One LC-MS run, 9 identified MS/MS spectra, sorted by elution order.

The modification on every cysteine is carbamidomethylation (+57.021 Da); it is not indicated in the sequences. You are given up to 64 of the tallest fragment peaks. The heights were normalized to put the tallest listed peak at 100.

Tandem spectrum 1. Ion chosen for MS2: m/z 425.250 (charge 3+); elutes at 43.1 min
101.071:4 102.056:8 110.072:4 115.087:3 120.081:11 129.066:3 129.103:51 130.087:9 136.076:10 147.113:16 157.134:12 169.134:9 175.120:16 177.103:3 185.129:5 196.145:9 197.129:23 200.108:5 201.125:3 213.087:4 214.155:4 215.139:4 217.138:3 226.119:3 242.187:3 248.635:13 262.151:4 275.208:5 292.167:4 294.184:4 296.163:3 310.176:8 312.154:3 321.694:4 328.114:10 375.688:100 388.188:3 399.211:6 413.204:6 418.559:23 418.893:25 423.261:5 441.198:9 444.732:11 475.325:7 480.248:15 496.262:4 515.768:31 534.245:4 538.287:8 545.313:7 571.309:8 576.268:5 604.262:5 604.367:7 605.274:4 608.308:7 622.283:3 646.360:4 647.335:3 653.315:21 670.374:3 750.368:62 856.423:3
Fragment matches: {"immonium E": 102.056, "y1-H2O": 129.103, "y1-NH3": 130.087, "y1": 147.113, "a2": 157.134, "b2": 185.129, "y2": 275.208, "y4": 475.325, "y9++": 545.313, "b5": 571.309, "y5": 604.367, "b6": 670.374}
Matches:
  ALKEEVESLKK	fairly confident, 90%
Chemical formula: C56H100N14O19
Backbone bonds with an ion: 6 of 10
Likely also present: VPDDIYK, 2+, precursor 425.22. Ions: b2 197.129, y2 310.176, b3 312.154, y3 423.261, y4 538.287, y5 653.315, y6 750.368

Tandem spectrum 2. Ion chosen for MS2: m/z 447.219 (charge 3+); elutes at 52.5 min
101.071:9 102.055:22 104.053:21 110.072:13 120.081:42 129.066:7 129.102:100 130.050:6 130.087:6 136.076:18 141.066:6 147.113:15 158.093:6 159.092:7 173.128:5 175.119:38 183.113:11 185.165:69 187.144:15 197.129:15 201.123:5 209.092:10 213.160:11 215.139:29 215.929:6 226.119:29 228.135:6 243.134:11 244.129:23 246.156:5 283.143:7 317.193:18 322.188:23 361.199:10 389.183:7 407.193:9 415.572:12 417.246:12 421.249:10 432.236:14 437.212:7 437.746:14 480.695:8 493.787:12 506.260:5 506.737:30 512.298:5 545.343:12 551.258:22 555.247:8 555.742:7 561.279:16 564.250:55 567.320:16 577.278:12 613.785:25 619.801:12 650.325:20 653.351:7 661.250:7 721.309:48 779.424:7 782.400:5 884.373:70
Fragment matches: {"immonium E": 102.055, "immonium Y": 136.076, "y1-NH3": 158.093, "immonium W": 159.092, "y1": 175.119, "a2": 185.165, "b2": 213.160, "y2": 361.199, "int(DKY)": 407.193, "y3": 432.236, "int(VDKY)": 506.260, "y7++": 506.737, "y8-H2O++": 555.247, "y8-NH3++": 555.742, "y4": 561.279, "y8++": 564.250, "y9++": 613.785, "y5": 721.309, "y6": 884.373}
Matches:
  LVDKYCEAWR	confident, 99%
Chemical formula: C60H90N16O17S
Backbone bonds with an ion: 9 of 9

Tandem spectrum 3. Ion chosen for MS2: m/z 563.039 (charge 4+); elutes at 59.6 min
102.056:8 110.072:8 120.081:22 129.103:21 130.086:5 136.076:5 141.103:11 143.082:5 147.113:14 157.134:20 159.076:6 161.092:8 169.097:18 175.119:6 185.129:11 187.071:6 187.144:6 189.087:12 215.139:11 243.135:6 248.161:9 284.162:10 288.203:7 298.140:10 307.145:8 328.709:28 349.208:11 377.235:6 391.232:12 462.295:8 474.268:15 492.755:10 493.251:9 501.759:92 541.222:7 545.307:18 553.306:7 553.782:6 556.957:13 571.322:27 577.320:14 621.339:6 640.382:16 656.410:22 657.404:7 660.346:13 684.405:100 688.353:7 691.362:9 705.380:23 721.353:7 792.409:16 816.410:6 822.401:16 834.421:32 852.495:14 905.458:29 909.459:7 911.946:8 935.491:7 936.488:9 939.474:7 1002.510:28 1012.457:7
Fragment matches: {"immonium E": 102.056, "immonium H": 110.072, "a2": 157.134, "y1": 175.119, "b2": 185.129, "y11++": 660.346, "b16-NH3++": 816.410, "y17++": 911.946}
Matches:
  AILESGSSNAPWAVKHPEEAR	fairly confident, 90%
Chemical formula: C98H153N29O32
Backbone bonds with an ion: 4 of 20
Likely also present: ALRETLPAEQDLTTK, 3+, precursor 562.64. Ions: y1 147.113, y2 248.161, y3 349.208, y4 462.295, b5 571.322, y5 577.320, b6 684.405, y6 705.380, y7 834.421, b8 852.495, y8 905.458, y9 1002.510

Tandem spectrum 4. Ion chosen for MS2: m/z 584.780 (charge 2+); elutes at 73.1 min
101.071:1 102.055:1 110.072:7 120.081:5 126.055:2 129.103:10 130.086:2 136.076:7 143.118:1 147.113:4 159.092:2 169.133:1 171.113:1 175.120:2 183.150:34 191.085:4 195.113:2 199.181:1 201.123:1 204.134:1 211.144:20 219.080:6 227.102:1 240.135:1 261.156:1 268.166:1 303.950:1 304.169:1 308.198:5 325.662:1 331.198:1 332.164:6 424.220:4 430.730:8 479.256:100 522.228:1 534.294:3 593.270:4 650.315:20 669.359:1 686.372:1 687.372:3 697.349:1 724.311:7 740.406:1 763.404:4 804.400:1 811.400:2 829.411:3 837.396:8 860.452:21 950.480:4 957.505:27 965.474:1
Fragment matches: {"immonium E": 102.055, "y1": 175.120, "a2": 191.085, "b2": 219.080, "b3-CH4SO": 268.166, "a3": 304.169, "b3": 332.164, "y4": 522.228, "y5": 593.270, "y6": 724.311, "y7": 837.396, "y8": 950.480}
Matches:
  M[Oxidation]ALLMAEMSR	fairly confident, 90%
Chemical formula: C47H85N13O15S3
Backbone bonds with an ion: 6 of 9

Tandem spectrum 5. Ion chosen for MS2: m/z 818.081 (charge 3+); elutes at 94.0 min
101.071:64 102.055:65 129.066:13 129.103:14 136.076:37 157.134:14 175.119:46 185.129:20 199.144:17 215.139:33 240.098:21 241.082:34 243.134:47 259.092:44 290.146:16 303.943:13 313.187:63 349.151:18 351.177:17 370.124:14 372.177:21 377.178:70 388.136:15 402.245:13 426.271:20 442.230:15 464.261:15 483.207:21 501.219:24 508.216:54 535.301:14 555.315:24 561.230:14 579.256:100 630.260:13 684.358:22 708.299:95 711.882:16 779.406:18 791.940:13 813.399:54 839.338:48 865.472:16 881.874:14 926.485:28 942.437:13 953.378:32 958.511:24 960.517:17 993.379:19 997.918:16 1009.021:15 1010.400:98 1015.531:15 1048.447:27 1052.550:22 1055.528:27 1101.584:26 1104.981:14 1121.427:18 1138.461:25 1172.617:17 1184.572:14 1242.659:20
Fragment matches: {"immonium Q": 101.071, "immonium E": 102.055, "immonium Y": 136.076, "y1": 175.119, "b3": 349.151, "y3": 402.245, "y6": 779.406, "y14++": 791.940, "y15++": 865.472, "y17++": 958.511, "y18++": 1009.021, "y8": 1015.531, "y19++": 1052.550, "y11": 1242.659}
Matches:
  YGQSTGEFLQVGGIHVVYDINR	fairly confident, 90%
Chemical formula: C110H166N30O34
Backbone bonds with an ion: 10 of 21
Likely also present: IAQLEEELEEEQGNMEAMSDR, 3+, precursor 817.70. Ions: b2 185.129, y2 290.146, b3 313.187, y3 377.178, b4 426.271, y4 508.216, b5 555.315, y5 579.256, b6 684.358, y6 708.299, b7 813.399, y7 839.338, b8 926.485, y8 953.378, y9 1010.400, b9 1055.528, y10 1138.461, b10 1184.572

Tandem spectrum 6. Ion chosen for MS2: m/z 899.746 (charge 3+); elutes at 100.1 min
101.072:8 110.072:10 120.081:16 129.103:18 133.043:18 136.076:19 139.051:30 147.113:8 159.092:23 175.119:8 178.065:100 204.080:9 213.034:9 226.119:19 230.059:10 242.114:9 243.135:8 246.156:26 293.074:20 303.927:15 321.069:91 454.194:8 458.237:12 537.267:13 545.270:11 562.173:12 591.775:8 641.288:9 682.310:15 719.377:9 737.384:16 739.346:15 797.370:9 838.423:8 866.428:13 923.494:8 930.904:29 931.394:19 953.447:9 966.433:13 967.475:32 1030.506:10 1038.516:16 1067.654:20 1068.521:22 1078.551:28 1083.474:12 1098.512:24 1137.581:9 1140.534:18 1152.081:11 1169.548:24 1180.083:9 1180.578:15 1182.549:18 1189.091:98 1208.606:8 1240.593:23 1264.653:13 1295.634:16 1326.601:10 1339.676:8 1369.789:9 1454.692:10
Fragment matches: {"immonium F": 120.081, "y1-H2O": 129.103, "a1": 133.043, "y1": 147.113, "int(PGS)": 242.114, "a2": 293.074, "b2": 321.069, "int(PGSPD)": 454.194, "y4": 537.267, "b5": 562.173, "y6-H2O": 719.377, "y6": 737.384, "y7": 866.428, "y8": 967.475, "y19++": 1068.521, "y9": 1098.512, "y10": 1169.548, "y22-H2O++": 1180.083, "y22-NH3++": 1180.578, "y22++": 1189.091, "y11": 1240.593, "y12": 1339.676, "y13": 1454.692}
Matches:
  CCPGSPDIDKLDVAAMTESLNFEK	confident, 99%
Chemical formula: C113H181N29O41S3
Backbone bonds with an ion: 12 of 23
Likely also present: FLSEHPGGEEVLLEQAGADATESFEDVGHSPDAR, 4+, precursor 899.92. Ions: y1 175.119, y2 246.156, y4 458.237, y5 545.270, y7 739.346, y8 838.423, y9 953.447, b10 1083.474, b11 1182.549, b12 1295.634

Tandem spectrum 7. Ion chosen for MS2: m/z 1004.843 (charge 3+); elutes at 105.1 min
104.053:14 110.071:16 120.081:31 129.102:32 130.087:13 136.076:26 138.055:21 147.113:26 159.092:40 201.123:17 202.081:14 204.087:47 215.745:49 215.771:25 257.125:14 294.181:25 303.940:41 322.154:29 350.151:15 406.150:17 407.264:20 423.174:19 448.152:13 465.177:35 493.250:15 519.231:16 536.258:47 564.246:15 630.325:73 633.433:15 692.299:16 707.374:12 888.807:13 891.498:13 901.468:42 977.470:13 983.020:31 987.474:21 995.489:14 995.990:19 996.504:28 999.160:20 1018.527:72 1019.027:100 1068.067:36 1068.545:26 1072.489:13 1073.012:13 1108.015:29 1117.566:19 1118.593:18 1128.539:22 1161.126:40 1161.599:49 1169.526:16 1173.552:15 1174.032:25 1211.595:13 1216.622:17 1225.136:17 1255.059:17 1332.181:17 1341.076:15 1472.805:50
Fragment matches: {"immonium H": 110.071, "immonium F": 120.081, "y1-H2O": 129.102, "y1-NH3": 130.087, "immonium Y": 136.076, "y1": 147.113, "immonium W": 159.092, "y2": 294.181, "a2": 322.154, "b2": 350.151, "y3": 407.264, "b3": 465.177, "b4": 564.246, "y5": 633.433, "b5": 692.299, "y16++": 901.468, "b8": 977.470, "p-NH3+++": 999.160, "y18++": 1018.527, "y18++ M+1": 1019.027, "y19++": 1068.067, "y21++": 1161.126, "b10": 1211.595, "y22-NH3++": 1216.622, "y22++": 1225.136, "y24++": 1332.181}
Matches:
  WYDVQSVVPHPGSRPDSLEDDLILFK	fairly confident, 90%
Chemical formula: C138H206N34O42
Backbone bonds with an ion: 11 of 25

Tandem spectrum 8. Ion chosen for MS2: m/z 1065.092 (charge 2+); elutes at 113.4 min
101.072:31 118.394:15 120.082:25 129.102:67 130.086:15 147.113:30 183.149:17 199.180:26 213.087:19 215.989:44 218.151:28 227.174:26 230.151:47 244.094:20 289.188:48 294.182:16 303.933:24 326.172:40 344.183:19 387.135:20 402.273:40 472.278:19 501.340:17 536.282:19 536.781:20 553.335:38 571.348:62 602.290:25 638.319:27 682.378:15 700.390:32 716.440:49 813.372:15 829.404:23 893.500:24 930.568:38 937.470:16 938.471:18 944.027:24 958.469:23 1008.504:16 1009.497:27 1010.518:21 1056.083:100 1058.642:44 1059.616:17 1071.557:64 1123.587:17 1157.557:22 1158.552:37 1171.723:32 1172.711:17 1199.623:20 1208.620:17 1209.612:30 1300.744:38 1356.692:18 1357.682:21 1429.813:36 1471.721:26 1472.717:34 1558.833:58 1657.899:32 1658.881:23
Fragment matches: {"immonium Q": 101.072, "y1-H2O": 129.102, "y1-NH3": 130.086, "y1": 147.113, "y2": 218.151, "int(TK)": 230.151, "y3": 289.188, "b3-H2O": 326.172, "b3": 344.183, "y4": 402.273, "b4": 472.278, "y5": 501.340, "b9++": 536.282, "b9++ M+1": 536.781, "b5-H2O": 553.335, "b5": 571.348, "b6-H2O": 682.378, "b6": 700.390, "y7": 716.440, "y16++": 893.500, "y9": 930.568, "y17++": 944.027, "b8": 958.469, "p-H2O++": 1056.083, "b9": 1071.557, "y11": 1171.723, "b10": 1199.623, "y12": 1300.744, "y13": 1429.813, "y14": 1558.833, "y15": 1657.899}
Matches:
  ELTKVEEEIQTLSQVLAAK	confident, 99%
Chemical formula: C93H161N23O33
Backbone bonds with an ion: 15 of 18

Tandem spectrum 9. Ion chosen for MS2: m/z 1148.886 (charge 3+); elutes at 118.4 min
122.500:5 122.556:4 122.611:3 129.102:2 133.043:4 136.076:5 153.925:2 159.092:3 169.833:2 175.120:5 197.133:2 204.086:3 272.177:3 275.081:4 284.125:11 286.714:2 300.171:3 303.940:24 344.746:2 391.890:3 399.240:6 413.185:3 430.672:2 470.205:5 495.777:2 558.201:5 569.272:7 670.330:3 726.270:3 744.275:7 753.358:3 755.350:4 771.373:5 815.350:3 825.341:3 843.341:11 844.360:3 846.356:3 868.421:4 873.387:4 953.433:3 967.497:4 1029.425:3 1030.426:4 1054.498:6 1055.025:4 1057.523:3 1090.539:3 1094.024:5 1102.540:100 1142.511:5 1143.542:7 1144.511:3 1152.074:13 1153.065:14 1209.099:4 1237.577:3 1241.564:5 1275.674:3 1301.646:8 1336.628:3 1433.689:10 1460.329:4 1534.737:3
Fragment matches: {"immonium C(cam)": 133.043, "immonium Y": 136.076, "immonium W": 159.092, "y1": 175.120, "int(WI-CO)": 272.177, "b3": 275.081, "int(PAD)": 284.125, "int(WI)": 300.171, "int(VWI)": 399.240, "int(PPMS)": 413.185, "int(PADW)": 470.205, "b6": 558.201, "int(PADWV)": 569.272, "b7-H2O": 726.270, "b7": 744.275, "int(PADWVW)": 755.350, "a8": 815.350, "b8-H2O": 825.341, "b8": 843.341, "y7": 953.433, "b9": 1029.425, "b9 M+1": 1030.426, "y27+++": 1057.523, "y19-NH3++": 1094.024, "y19++": 1102.540, "b10": 1142.511, "y20-NH3++": 1143.542, "y20++": 1152.074, "y9": 1237.577, "b11": 1241.564, "y22++": 1301.646, "y10": 1336.628, "y11": 1433.689, "y12": 1534.737}
Matches:
  GGCPADWVWIVPPMSGSITPVFHQEMLNYR	fairly confident, 90%
Chemical formula: C157H230N40O42S3
Backbone bonds with an ion: 13 of 29

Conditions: Sample origin: Mus musculus. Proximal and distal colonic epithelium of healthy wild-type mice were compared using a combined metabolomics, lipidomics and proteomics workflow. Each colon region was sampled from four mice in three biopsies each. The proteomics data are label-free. Sample conditions: genotype: wild type; health: healthy. Digestion: trypsin. The mass spectrometer used was Q Exactive HF-X, with HCD as the fragmentation method.